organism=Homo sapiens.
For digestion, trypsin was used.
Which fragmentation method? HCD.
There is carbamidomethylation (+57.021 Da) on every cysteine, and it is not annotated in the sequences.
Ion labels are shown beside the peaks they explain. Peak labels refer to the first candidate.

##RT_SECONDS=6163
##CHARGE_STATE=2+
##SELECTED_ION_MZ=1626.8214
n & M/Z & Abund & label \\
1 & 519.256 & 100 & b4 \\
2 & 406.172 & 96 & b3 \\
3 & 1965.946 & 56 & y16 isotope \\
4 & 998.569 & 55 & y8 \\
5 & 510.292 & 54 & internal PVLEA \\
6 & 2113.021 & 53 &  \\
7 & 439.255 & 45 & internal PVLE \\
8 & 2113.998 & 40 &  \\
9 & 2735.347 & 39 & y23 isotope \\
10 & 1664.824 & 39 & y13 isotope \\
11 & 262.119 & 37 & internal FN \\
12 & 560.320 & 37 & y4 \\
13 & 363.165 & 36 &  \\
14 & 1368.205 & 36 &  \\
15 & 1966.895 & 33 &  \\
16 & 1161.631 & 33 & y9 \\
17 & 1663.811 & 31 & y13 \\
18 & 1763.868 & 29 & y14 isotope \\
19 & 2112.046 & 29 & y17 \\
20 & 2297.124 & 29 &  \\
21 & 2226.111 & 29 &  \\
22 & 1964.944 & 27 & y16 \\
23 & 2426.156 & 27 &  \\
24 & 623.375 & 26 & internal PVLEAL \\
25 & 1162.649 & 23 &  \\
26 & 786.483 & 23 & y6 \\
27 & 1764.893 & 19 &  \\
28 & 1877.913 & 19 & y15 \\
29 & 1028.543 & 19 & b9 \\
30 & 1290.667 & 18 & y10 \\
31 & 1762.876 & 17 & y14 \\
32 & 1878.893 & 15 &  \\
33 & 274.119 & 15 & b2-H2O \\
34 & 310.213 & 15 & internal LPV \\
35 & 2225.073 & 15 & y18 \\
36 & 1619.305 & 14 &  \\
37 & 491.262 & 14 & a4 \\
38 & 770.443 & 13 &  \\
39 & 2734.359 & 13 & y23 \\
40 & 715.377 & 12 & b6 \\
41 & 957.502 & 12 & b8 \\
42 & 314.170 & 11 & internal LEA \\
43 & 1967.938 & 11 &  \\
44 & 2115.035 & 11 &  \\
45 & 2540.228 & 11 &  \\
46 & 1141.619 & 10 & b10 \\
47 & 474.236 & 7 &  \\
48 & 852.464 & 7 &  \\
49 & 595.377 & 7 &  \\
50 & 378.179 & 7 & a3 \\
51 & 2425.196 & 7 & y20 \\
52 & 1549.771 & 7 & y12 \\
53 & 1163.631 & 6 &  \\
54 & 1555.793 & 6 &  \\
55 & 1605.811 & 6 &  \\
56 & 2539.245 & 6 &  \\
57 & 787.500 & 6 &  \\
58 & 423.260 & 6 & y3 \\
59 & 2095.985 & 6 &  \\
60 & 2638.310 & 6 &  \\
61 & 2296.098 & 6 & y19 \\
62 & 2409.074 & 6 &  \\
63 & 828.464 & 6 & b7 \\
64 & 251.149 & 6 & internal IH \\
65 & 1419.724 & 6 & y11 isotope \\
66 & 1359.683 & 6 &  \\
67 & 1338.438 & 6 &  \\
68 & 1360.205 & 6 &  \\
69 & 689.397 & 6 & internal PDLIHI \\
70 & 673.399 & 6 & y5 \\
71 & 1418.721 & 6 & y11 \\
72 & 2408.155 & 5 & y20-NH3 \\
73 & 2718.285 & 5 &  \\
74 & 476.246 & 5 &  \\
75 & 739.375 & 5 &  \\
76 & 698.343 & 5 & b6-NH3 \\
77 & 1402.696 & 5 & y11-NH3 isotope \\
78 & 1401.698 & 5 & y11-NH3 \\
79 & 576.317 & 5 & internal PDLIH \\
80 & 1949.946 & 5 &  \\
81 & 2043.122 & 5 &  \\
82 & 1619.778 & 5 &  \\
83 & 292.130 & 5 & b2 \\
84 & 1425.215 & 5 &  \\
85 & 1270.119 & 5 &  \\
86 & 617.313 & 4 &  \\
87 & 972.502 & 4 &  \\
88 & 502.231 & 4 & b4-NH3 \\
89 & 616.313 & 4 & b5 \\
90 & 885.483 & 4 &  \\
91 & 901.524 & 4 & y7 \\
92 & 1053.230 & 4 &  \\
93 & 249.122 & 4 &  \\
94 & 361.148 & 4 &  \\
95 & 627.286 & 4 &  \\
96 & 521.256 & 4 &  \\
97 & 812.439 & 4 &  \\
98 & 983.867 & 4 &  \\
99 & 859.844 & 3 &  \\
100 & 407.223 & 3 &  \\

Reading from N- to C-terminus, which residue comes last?
Lysine, i.e. K.

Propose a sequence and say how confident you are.
[Carbamyl]-TFNLPVLEALFSDVNMQEYPDLIHIYK
Assignment confidence: 0.99
Also possible: -

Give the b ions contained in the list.
b2, b3, b4, b5, b6, b7, b8, b9 and b10.

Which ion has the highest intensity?
The identity of the m/z 519.256 peak is b4: the first 4 residues (TFNL), charge 1+.